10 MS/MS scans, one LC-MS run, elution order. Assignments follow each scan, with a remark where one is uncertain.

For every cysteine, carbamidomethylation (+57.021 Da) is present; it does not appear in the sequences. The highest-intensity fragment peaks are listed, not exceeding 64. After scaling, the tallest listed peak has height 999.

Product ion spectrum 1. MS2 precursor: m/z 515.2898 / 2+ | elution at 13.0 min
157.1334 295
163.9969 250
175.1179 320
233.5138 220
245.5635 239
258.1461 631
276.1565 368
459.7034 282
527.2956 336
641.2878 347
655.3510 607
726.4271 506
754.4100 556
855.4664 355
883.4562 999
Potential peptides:
- RQLEQVEK (prob. 0.75)
- other (prob. 0.25)
Observed mass: 1028.565 Da
Identified fragments: {"276.1565": "y2", "527.2956": "b4", "655.3510": "b5", "754.4100": "b6", "883.4562": "b7", "258.1461": "y2-H2O", "855.4664": "y7-H2O", "726.4271": "a6"}

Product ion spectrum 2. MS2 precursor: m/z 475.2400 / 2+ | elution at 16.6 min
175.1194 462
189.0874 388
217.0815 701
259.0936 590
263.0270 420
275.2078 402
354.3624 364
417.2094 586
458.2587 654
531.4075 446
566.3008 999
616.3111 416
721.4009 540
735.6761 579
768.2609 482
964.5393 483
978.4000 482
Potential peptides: no confident match
Observed mass: 948.465 Da

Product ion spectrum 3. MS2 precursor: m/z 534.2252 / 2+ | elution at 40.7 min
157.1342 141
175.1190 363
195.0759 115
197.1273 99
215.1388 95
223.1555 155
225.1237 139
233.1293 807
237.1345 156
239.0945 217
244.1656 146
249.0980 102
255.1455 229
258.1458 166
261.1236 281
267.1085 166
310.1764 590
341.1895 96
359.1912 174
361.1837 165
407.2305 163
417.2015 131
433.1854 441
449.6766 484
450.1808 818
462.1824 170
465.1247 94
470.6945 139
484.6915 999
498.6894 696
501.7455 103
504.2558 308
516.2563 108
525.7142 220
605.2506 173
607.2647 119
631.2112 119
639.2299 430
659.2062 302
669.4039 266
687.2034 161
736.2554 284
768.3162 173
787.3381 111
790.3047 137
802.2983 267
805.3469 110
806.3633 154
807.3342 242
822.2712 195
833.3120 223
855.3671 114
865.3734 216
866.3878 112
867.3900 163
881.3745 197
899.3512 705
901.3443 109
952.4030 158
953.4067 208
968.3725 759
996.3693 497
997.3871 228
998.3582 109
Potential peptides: not identified
Observed mass: 1066.436 Da

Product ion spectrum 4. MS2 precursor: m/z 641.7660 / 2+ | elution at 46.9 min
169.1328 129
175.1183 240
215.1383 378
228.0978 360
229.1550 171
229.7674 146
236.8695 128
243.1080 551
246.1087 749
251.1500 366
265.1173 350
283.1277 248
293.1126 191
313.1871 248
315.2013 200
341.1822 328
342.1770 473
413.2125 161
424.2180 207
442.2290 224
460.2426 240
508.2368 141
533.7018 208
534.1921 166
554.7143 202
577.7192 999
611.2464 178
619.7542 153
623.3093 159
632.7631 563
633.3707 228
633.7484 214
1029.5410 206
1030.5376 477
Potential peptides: no peptide assigned
Observed mass: 1281.517 Da

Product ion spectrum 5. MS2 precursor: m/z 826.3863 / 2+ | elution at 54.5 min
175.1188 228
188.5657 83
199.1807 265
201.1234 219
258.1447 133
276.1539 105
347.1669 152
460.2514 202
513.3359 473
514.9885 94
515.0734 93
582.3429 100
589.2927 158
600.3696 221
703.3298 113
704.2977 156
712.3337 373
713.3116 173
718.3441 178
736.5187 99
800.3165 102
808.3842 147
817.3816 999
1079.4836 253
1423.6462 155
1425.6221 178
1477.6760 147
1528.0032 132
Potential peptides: unidentified
Observed mass: 1650.758 Da

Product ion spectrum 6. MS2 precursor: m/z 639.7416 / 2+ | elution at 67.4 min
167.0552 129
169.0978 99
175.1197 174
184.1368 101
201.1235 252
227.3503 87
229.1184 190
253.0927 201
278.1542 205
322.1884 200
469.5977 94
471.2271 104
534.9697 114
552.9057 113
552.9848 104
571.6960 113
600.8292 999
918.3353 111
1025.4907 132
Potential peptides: unassigned
Observed mass: 1277.469 Da

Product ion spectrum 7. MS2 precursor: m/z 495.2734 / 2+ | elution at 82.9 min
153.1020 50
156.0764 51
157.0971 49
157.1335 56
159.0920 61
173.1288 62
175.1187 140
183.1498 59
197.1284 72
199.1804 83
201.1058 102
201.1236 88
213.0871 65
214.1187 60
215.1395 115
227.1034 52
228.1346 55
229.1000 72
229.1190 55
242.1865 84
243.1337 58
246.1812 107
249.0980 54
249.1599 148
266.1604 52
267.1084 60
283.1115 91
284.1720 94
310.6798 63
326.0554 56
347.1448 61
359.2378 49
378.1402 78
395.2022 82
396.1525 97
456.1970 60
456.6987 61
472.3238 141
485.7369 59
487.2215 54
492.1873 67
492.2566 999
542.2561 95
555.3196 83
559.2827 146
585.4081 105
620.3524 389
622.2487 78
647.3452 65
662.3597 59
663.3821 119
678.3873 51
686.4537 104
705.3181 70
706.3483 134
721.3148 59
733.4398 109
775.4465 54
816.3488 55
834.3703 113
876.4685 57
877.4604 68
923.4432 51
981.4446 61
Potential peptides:
- IGIFPEGTR (prob. 0.80)
- other (prob. 0.20)
Observed mass: 988.532 Da
Identified fragments: {"175.1187": "y1", "559.2827": "y5", "706.3483": "y6", "876.4685": "y8", "542.2561": "y5-NH3", "153.1020": "b2-H2O"}

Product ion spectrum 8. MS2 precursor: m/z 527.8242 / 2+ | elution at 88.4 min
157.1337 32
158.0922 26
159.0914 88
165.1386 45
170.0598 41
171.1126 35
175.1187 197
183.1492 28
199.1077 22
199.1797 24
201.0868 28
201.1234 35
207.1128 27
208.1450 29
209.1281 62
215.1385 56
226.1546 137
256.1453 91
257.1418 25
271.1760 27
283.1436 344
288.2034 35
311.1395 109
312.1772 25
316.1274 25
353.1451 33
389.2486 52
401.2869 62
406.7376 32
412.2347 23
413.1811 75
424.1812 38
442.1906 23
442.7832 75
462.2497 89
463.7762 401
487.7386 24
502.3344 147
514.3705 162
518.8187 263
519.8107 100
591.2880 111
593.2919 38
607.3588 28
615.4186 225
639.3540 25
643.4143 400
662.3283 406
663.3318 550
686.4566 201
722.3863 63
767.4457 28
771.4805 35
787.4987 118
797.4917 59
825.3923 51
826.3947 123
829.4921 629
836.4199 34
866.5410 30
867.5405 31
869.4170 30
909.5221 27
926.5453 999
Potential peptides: no confident match
Observed mass: 1053.634 Da

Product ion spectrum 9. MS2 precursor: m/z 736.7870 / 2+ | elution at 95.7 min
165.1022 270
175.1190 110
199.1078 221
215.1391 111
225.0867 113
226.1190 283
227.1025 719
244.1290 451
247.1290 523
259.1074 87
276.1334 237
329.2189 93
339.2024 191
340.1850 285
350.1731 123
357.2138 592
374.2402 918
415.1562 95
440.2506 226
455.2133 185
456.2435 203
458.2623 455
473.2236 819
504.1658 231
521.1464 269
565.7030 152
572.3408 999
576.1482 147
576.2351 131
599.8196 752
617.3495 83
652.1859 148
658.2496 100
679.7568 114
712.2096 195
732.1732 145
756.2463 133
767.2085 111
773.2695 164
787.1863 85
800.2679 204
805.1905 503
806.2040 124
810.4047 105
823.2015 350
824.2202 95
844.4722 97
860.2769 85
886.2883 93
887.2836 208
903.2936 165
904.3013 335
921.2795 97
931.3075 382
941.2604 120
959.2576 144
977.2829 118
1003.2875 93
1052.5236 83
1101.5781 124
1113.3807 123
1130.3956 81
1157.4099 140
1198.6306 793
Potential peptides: unknown
Observed mass: 1471.559 Da

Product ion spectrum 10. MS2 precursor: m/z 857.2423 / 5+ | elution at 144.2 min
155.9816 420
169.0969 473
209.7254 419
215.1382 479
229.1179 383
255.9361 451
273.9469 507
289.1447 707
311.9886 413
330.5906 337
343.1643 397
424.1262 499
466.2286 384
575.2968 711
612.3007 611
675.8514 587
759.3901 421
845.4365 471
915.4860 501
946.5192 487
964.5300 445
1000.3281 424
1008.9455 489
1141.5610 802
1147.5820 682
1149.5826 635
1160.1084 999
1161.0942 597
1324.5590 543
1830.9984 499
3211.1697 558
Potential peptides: no confident match
Observed mass: 4281.175 Da

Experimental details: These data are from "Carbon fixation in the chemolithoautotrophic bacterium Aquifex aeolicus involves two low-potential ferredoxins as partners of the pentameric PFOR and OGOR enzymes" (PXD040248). The sample under study is from Aquifex aeolicus. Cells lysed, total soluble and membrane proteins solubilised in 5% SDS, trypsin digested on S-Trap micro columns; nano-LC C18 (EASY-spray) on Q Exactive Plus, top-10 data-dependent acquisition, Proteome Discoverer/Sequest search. Protein cleavage by trypsin. Peptide fragmentation: HCD.